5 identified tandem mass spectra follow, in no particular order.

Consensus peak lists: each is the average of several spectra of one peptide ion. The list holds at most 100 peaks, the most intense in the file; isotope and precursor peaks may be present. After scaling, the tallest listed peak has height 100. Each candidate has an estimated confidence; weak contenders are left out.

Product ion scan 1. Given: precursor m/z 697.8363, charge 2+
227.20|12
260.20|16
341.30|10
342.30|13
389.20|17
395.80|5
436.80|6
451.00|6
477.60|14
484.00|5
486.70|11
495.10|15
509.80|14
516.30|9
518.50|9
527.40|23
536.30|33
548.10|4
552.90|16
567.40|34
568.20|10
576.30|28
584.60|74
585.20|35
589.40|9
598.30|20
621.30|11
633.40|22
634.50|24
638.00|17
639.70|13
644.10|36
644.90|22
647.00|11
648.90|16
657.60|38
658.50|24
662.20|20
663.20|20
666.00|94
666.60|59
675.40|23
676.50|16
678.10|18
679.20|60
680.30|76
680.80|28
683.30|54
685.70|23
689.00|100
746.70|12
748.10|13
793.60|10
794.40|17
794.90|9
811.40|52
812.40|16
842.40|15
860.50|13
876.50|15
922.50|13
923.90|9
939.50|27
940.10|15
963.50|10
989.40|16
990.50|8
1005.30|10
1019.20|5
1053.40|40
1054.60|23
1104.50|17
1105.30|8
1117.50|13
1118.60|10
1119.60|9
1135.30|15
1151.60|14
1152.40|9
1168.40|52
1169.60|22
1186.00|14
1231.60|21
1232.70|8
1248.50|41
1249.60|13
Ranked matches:
1. LLDNQQM(+15.99)M(+15.99)EIK [99%]
PTMs: oxidation on M7 and oxidation on M8 | Monoisotopic mass: 1393.6581 Da | Cleavages seen: 9 of 10
Fragment matches:
260.20 y2
389.20 y3
536.30 y4
683.30 y5
811.40 y6
939.50 y7
1053.40 y8
527.40 y8^2
1168.40 y9
585.20 y9^2
227.20 b2
342.30 b3
1135.30 b9
1248.50 b10
842.40 b7-NH3
989.40 b8-NH3
1117.50 b9-H2O
1231.60 b10-NH3
689.00 prec-H2O^2
812.40 y6 iso1
990.50 b8-NH3 iso1
1054.60 y8 iso1
1118.60 b9-H2O iso1
1169.60 y9 iso1
1232.70 b10-NH3 iso1
1249.60 b10 iso1

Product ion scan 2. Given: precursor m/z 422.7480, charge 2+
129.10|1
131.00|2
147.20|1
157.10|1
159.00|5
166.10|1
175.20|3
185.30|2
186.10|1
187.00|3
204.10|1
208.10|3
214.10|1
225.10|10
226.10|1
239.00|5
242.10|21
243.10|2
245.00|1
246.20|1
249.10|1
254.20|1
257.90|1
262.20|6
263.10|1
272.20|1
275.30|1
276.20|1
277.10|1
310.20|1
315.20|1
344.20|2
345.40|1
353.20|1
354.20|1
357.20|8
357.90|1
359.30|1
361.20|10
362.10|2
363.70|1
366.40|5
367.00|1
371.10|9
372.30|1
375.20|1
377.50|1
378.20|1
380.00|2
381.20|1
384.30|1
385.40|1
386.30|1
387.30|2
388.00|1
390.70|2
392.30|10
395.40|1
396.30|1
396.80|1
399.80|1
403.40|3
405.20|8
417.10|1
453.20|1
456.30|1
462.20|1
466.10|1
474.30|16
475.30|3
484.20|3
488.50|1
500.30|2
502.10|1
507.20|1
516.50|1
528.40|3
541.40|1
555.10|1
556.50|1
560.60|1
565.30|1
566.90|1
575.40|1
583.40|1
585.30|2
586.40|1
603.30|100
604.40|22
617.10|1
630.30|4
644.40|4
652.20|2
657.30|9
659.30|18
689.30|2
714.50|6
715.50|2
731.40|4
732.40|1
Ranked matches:
1. IQEIVSR [99%]
PTMs: none | Monoisotopic mass: 843.4814 Da | Cleavages seen: 6 of 6
Fragment matches:
175.20 y1
262.20 y2
361.20 y3
474.30 y4
603.30 y5
731.40 y6
242.10 b2
371.10 b3
484.20 b4
585.30 y5-H2O
357.20 y6-H2O^2
225.10 b2-NH3
362.10 y3 iso1
372.30 b3 iso1
475.30 y4 iso1
586.40 y5-H2O iso1
604.40 y5 iso1
732.40 y6 iso1

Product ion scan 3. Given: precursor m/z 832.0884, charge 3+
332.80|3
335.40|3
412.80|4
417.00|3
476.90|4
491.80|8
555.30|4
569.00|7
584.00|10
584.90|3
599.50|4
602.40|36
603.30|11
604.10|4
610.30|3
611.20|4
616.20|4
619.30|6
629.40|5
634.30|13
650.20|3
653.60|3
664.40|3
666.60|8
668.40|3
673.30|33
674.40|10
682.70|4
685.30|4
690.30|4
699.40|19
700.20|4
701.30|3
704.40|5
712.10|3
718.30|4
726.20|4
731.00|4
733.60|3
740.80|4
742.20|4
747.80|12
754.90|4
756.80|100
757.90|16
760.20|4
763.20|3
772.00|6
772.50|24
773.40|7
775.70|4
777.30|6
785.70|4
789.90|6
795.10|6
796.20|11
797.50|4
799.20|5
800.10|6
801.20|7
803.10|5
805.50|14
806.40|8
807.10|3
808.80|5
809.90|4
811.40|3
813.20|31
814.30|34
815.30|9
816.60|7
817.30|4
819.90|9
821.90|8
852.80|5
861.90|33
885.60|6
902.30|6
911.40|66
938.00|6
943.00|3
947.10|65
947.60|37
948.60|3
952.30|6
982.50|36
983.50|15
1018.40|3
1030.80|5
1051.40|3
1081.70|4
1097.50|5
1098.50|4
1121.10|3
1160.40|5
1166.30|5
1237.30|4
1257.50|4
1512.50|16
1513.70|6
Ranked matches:
1. RPVHLSFDVDAC(+57.02)DPIVAPATGTR [99%]
PTMs: carbamidomethylation on C12 | Monoisotopic mass: 2493.2434 Da | Cleavages seen: 12 of 22
Fragment matches:
602.40 y6
673.30 y7
772.50 y8
885.60 y9
982.50 y10
491.80 y10^2
1097.50 y11
1257.50 y12
629.40 y12^2
772.00 y15^2
1121.10 y21^2
690.30 b6
952.30 b8
1051.40 b9
584.00 b10^2
619.30 b11^2
699.40 b12^2
1512.50 b13
756.80 b13^2
805.50 b14^2
861.90 b15^2
911.40 b16^2
947.10 b17^2
796.20 b14-H2O^2
747.80 y21^3 or b13-H2O^2
674.40 y7 iso1
773.40 y8 iso1
983.50 y10 iso1
1098.50 y11 iso1
1513.70 b13 iso1

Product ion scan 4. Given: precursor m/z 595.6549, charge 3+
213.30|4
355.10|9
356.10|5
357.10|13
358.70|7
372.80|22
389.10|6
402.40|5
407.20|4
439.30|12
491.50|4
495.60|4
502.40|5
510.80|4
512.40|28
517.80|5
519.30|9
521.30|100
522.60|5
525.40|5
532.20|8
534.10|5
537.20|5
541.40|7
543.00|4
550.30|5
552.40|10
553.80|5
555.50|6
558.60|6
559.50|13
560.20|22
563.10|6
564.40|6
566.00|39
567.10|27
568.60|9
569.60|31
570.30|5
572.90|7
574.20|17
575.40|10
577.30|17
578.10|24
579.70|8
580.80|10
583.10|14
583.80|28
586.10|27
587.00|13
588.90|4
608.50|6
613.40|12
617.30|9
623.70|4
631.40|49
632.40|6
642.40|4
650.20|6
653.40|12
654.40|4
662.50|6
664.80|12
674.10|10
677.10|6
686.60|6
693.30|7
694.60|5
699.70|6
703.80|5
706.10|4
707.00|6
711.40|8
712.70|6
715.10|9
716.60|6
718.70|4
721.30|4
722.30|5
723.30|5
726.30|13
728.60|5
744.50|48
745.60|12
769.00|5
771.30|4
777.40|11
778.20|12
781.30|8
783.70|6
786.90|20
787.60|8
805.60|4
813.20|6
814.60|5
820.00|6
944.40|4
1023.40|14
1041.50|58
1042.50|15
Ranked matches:
1. LVLSM(+15.99)ALPYQTIYEK [99%]
PTMs: oxidation on M5 | Monoisotopic mass: 1783.9430 Da | Cleavages seen: 7 of 14
Fragment matches:
439.30 y3
552.40 y4
653.40 y5
1041.50 y8
521.30 y8^2
578.10 y9^2
786.90 y13^2
213.30 b2
631.40 b6
744.50 b7
372.80 b7^2
617.30 b11^2
674.10 b12^2
820.00 b14^2
512.40 y8-H2O^2
613.40 y10^2 or b6-H2O
632.40 b6 iso1
654.40 y5 iso1
745.60 b7 iso1
1042.50 y8 iso1

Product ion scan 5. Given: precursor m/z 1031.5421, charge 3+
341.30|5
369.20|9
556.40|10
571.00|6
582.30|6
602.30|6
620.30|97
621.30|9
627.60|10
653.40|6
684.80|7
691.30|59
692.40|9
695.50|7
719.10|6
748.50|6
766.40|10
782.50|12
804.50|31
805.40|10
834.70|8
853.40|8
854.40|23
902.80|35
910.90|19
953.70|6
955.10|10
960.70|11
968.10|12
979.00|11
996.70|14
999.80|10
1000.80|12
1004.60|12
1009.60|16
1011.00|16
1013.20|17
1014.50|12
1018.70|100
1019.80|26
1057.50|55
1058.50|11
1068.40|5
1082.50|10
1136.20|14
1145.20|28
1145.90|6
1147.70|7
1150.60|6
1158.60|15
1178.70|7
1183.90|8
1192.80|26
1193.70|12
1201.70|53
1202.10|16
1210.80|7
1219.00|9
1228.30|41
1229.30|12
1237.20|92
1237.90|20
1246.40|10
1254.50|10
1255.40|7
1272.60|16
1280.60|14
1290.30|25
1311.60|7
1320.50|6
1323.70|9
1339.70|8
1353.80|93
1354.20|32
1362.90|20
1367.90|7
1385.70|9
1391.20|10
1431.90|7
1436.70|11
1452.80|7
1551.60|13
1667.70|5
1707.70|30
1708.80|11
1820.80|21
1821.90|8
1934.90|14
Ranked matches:
1. LVGVPC(+57.02)GVATQQILDGVINTPGVLAPNDM(+15.99)K [99%]
PTMs: carbamidomethylation on C6 and oxidation on M29 | Monoisotopic mass: 3091.6046 Da | Cleavages seen: 16 of 29
Fragment matches:
620.30 y5
691.30 y6
804.50 y7
960.70 y9
1057.50 y10
1158.60 y11
1272.60 y12
1385.70 y13
1362.90 y26^2
369.20 b4
782.50 b8
853.40 b9
1082.50 b11
1210.80 b12
1323.70 b13
1436.70 b14
1551.60 b15
1707.70 b17
854.40 b17^2
1820.80 b18
910.90 b18^2
1934.90 b19
968.10 b19^2
1018.70 b20^2
1145.20 b23^2
1201.70 b24^2
1237.20 b25^2
602.30 y5-H2O
1254.50 y12-H2O
1353.80 y26-H2O^2
1431.90 y28-H2O^2
1009.60 b20-H2O^2
1136.20 b23-H2O^2
1192.80 b24-H2O^2
1228.30 b25-H2O^2
1391.20 b28-H2O^2
341.30 a4
621.30 y5 iso1
692.40 y6 iso1
805.40 y7 iso1
1058.50 y10 iso1
1255.40 y12-H2O iso1
1708.80 b17 iso1
1821.90 b18 iso1

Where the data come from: Source species: Schizosaccharomyces pombe. Method used for fragmentation: CID. MS2 resolution: low (0.5 m/z tolerance).